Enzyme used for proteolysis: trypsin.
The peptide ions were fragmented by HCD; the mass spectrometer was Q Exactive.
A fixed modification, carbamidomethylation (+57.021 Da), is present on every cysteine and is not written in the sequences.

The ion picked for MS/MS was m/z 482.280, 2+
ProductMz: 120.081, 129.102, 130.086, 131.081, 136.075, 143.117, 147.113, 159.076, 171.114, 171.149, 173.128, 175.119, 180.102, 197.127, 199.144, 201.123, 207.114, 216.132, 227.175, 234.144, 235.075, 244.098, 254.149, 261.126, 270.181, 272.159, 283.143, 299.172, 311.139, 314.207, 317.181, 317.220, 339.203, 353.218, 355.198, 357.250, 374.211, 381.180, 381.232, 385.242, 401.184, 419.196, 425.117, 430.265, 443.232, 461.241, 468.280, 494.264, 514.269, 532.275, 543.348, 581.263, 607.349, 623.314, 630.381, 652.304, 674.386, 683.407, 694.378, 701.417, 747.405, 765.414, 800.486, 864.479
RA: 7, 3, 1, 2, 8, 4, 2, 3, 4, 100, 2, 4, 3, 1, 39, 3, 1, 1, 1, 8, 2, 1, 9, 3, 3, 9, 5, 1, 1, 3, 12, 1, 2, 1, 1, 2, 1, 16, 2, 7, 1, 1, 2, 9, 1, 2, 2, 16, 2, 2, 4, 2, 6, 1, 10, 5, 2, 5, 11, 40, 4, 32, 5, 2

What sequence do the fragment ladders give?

The precursor sits at m/z 482.280 with charge 2+, so the neutral mass is 962.545 Da.

y ladder, read from the C-terminal end, beginning with water plus a proton (19.018):
y1 147.113: +128.095 = K
y2 234.144: +87.031 = S
y3 381.180: +147.036 = M(+15.99)
y4 494.264: +113.084 = L/I
y5 607.349: +113.085 = L/I
y6 694.378: +87.029 = S
y7 765.414: +71.036 = A
y8 864.479: +99.065 = V
The gap from the last y ion to the whole peptide (MH+) is 99.07, which corresponds to V

With a proton (1.007) as the starting point, the b ladder from the N-terminus reads:
b2 199.144: +198.137 = a gap consistent with V + V
b3 270.181: +71.037 = A

The sequence assigned to this spectrum is VVASILM(ox)SK, and its computed mass is 962.547 Da. The masses do not tell L from I, so that choice is not read from the ladders.

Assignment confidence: 0.99
Matched peaks: y1-H2O = 129.102; y1-NH3 = 130.086; int(AS-CO) = 131.081; int(VA-CO) = 143.117; y1 = 147.113; int(AS) = 159.076; int(VA) = 171.114; a2 = 171.149; int(SI-CO) = 173.128; b2 = 199.144; int(SI) = 201.123; y2-H2O = 216.132; int(IL) = 227.175; y2 = 234.144; int(M(ox)S) = 235.075; int(ASI-H2O) = 254.149; int(LM(ox)) = 261.126; b3 = 270.181; int(ASI) = 272.159; int(SIL) = 314.207; y3-CH4SO = 317.181; b4-H2O = 339.203; y7-H2O(2+) = 374.211; y3 = 381.180; int(ASIL) = 385.242; y4-CH4SO = 430.265; int(SILM(ox)) = 461.241; y4 = 494.264; y5-CH4SO = 543.348; y5 = 607.349; y6-CH4SO = 630.381; y6 = 694.378; y7-CH4SO = 701.417; y7-H2O = 747.405; y7 = 765.414; y8-CH4SO = 800.486; y8 = 864.479